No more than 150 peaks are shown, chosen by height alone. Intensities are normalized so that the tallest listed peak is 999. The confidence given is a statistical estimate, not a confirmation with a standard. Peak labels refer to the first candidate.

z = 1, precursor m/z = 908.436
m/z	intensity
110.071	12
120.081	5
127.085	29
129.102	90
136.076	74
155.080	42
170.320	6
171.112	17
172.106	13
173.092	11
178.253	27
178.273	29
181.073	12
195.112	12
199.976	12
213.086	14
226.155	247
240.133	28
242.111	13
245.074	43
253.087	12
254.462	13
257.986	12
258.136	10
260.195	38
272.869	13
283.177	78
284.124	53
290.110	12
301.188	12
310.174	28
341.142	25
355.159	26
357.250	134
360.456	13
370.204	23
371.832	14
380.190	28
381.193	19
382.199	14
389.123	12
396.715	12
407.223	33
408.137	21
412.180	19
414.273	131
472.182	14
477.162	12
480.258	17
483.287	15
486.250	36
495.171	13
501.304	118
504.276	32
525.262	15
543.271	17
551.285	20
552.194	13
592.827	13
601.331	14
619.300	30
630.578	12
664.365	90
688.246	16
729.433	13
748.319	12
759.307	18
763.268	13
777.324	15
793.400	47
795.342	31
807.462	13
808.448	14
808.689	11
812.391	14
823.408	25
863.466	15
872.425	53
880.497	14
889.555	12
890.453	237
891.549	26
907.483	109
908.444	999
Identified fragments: 136.076 imm. Y; 242.111 internal SGP; 245.074 b2; 260.195 y2; 283.177 internal GPK; 357.250 y3; 408.137 b3; 414.273 y4; 477.162 b4-H2O; 483.287 y5-H2O; 495.171 b4; 501.304 y5; 552.194 b5; 664.365 y6; 777.324 b7; 793.400 y7
Possible sequences:
- DEYSGPKL (confidence 99%)
Modifications: none; Formula: C40H61N9O15; Explained intensity: 23%; Bonds covered: 7 of 7; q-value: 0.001; From protein: Serine/threonine-protein phosphatase 5 (PPP5C, P53041); Taxon: Homo sapiens; Order taken from the database: none

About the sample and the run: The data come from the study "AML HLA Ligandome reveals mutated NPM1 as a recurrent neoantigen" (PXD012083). Sample species: Homo sapiens. The sample: clinical group: acute myeloid leukemia; extract: HLA-bound peptides (immunoprecipitation). Digestion enzyme: none used. Fragmentation: HCD.